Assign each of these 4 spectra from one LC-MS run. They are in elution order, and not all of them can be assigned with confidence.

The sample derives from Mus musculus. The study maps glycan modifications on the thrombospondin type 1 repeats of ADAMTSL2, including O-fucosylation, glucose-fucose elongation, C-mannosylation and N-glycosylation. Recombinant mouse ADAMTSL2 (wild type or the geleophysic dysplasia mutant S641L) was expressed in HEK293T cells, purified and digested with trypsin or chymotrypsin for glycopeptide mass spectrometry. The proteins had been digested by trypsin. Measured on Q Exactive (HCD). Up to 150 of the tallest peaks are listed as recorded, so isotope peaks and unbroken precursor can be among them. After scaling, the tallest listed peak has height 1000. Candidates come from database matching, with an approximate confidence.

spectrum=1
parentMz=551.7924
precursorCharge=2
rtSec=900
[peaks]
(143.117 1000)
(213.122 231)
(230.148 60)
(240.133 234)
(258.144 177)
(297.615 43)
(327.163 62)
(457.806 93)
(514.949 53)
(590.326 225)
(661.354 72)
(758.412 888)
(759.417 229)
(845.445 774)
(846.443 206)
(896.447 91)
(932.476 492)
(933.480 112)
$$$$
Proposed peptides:
- VASPKLVMEE (tentative)
Peak assignments: a2 at 143.117, a3 at 230.148, b3-H2O at 240.133, b3 at 258.144, y7 at 845.445, y7 13C at 846.443, y8 at 932.476, y8 13C at 933.480

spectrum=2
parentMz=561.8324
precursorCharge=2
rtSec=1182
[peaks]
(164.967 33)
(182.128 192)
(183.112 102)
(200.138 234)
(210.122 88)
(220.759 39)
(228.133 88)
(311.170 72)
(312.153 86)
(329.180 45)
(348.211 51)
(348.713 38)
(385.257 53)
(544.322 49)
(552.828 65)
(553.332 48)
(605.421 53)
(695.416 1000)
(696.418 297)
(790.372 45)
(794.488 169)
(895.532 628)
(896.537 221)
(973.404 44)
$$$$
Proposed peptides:
- LNTGILNKHL (tentative)
Peak assignments: a2 at 200.138, b2-H2O at 210.122, b2 at 228.133, b3-H2O at 311.170, b3-NH3 at 312.153, b3 at 329.180, p-H2O 2+ at 552.828, p-H2O 2+ 13C at 553.332, y7 at 794.488, y8 at 895.532, y8 13C at 896.537

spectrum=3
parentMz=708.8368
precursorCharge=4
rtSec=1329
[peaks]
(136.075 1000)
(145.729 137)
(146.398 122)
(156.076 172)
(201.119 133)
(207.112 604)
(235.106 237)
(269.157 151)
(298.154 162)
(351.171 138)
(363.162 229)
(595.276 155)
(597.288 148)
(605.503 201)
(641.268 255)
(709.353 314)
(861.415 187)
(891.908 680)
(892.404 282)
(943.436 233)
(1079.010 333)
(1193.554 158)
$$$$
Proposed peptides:
- AYQWKPLYPDDYVHISSKPC[+57.0215]DLH (good)
Theoretical neutral mass: 2831.3377 Da
Backbone bonds with an ion: 8 of 22
Specificity: one end was not made by the enzyme
Peak assignments: imm. Y at 136.075, y1 at 156.076, a2 at 207.112, b2 at 235.106, y2 at 269.157, b3 at 363.162, y10 2+ at 597.288, y5 at 641.268, y15 2+ at 891.908, y15 2+ 13C at 892.404, y8 at 943.436, y10 at 1193.554

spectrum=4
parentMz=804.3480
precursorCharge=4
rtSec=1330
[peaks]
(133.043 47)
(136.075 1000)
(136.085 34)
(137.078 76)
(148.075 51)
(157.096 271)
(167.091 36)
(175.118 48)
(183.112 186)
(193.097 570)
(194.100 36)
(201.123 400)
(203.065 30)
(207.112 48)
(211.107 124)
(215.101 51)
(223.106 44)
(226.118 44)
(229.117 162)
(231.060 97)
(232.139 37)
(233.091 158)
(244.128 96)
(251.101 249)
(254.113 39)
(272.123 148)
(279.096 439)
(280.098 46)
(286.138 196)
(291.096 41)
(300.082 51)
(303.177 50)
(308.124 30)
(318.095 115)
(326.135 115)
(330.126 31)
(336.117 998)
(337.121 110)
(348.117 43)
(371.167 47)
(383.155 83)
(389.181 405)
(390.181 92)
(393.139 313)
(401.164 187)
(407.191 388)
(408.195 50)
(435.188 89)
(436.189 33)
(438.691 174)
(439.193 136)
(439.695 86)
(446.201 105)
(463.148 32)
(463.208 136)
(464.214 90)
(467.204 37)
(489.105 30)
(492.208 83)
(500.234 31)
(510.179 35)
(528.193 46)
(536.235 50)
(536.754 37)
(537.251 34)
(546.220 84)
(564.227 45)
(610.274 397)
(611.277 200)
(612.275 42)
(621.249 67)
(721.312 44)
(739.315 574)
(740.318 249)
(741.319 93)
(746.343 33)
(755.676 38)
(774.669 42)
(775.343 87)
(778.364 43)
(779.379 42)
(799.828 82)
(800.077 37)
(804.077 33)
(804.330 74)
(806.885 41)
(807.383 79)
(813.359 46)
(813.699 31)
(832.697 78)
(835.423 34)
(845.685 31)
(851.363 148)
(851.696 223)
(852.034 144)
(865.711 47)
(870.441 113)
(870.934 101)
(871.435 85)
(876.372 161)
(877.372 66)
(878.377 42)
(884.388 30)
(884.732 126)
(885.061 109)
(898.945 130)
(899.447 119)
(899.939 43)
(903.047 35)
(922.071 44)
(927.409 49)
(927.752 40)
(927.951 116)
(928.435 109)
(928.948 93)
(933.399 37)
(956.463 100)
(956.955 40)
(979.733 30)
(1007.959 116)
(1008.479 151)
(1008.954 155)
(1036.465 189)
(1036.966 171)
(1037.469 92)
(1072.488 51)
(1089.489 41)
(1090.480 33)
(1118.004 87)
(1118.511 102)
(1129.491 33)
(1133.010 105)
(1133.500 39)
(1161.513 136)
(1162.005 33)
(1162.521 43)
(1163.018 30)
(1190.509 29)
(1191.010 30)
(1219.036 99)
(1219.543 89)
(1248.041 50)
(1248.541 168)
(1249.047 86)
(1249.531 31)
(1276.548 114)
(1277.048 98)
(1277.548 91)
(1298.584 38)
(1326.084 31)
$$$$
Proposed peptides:
- YDGVEVDD[+57.0215]SYC[+57.0215]DALTRPEPVHEFC[+57.0215]AGR (speculative)
- YDGVEVDDSYC[+57.0215]D[+57.0215]ALTRPEPVHEFC[+57.0215]AGR (speculative)
- YDGVEVDDSYC[+57.0215]DALTRPE[+57.0215]PVHEFC[+57.0215]AGR (speculative)
Peak assignments, assuming the first: imm. C(cam) at 133.043, imm. Y at 136.075, imm. Y 13C at 137.078, internal GV at 157.096, y1 at 175.118, internal VE-CO at 201.123, internal VE-H2O at 211.107, internal VD at 215.101, internal VE at 229.117, y2 at 232.139, a2 at 251.101, internal DGV at 272.123, b2 at 279.096, b2 13C at 280.098, internal GVE at 286.138, y3 at 303.177, a3 at 308.124, b3 at 336.117, b3 13C at 337.121, internal DGVE at 401.164, a4 at 407.191, a4 13C at 408.195, b4 at 435.188, b4 13C at 436.189, y7 2+ at 438.691, y7 2+ 13C at 439.193, y7 2+ 13C2 at 439.695, y4 at 463.208, y4 13C at 464.214, a5 at 536.235, y9 2+ at 536.754, y9 2+ 13C at 537.251, b5-H2O at 546.220, b5 at 564.227, y5 at 610.274, y5 13C at 611.277, y5 13C2 at 612.275, y6-H2O at 721.312, y6 at 739.315, y6 13C at 740.318, y6 13C2 at 741.319, y19 3+ at 755.676, y13 2+ at 778.364, p-NH3 4+ at 800.077, y21 3+ at 851.363, y21 3+ 13C at 851.696, y21 3+ 13C2 at 852.034, y15 2+ at 870.441, y7 at 876.372, y7 13C at 877.372, y7 13C2 at 878.377, y22 3+ at 884.388, y23 3+ at 927.409, y23 3+ 13C at 927.752, y16 2+ at 927.951, y17 2+ at 1007.959, y9 at 1072.488, y18 2+ at 1089.489, y19 2+ at 1133.010, b20-NH3 2+ at 1161.513, b20-NH3 2+ 13C at 1162.005, y20 2+ at 1219.036, y20 2+ 13C at 1219.543, y21 2+ at 1276.548, y21 2+ 13C at 1277.048, y21 2+ 13C2 at 1277.548, y11 at 1298.584, y22 2+ at 1326.084